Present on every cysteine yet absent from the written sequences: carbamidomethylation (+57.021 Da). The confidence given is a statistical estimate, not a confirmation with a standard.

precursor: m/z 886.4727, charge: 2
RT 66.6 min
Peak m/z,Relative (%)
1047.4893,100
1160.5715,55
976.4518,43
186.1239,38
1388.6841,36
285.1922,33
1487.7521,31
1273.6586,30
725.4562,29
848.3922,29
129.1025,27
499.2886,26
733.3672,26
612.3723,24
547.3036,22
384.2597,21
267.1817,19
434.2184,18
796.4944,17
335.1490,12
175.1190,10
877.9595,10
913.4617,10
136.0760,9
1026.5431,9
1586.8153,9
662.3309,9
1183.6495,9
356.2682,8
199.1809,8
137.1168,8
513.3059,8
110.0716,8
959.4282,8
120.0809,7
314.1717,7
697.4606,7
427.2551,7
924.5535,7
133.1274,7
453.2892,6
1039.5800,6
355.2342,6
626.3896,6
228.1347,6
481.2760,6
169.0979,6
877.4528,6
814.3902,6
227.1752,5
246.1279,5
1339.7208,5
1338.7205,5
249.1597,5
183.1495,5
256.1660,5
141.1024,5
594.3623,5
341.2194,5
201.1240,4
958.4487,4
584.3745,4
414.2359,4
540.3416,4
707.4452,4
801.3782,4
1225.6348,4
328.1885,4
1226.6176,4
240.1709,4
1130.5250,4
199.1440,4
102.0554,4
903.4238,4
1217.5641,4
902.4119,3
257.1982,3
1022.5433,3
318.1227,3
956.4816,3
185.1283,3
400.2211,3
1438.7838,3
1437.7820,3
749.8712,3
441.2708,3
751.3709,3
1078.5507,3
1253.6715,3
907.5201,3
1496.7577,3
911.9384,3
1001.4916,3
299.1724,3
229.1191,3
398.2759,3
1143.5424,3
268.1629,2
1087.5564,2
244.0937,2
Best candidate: GKVVDLLAQDADIVCR
Confidence: high, 99%
Modifications: only the fixed ones
Chemical formula: C75H130N22O25S
Error: +0.6 ppm
Intensity explained: 77%
Bonds covered: 14 of 15
Organism: Homo sapiens
Measured neutral mass: 1770.931 Da
Stretches of unproven order: G1-K2
Peak annotations: {"175.1190": "y(1)", "335.1490": "y(2)", "434.2184": "y(3)", "547.3036": "y(4)", "662.3309": "y(5)", "733.3672": "y(6)", "848.3922": "y(7)", "976.4518": "y(8)", "1047.4893": "y(9)", "1160.5715": "y(10)", "1273.6586": "y(11)", "1388.6841": "y(12)", "1487.7521": "y(13)", "1586.8153": "y(14)", "186.1239": "b(2)", "285.1922": "b(3)", "384.2597": "b(4)", "499.2886": "b(5)", "612.3723": "b(6)", "725.4562": "b(7)", "796.4944": "b(8)", "924.5535": "b(9)", "1039.5800": "b(10)", "1225.6348": "b(12)", "1338.7205": "b(13)", "1437.7820": "b(14)", "318.1227": "y(2)-17", "958.4487": "y(8)-18", "959.4282": "y(8)-17", "1143.5424": "y(10)-17", "169.0979": "b(2)-17", "267.1817": "b(3)-18", "268.1629": "b(3)-17", "481.2760": "b(5)-18", "594.3623": "b(6)-18", "707.4452": "b(7)-18", "907.5201": "b(9)-17", "1022.5433": "b(10)-17", "257.1982": "a(3)", "356.2682": "a(4)", "584.3745": "a(6)", "697.4606": "a(7)", "877.9595": "p-17^2", "185.1283": "internal-LA", "199.1440": "internal-VV", "199.1809": "internal-LL-28", "201.1240": "internal-DL-28", "227.1752": "internal-LL", "229.1191": "internal-DL", "244.0937": "internal-QD", "314.1717": "internal-VVD", "328.1885": "internal-VDL", "427.2551": "internal-VVDL", "441.2708": "internal-VDLL", "1339.7208": "b(13) 13C", "1438.7838": "b(14) 13C"}

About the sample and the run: Sample: Homo sapiens. Digestion: trypsin. Ions fragmented via HCD.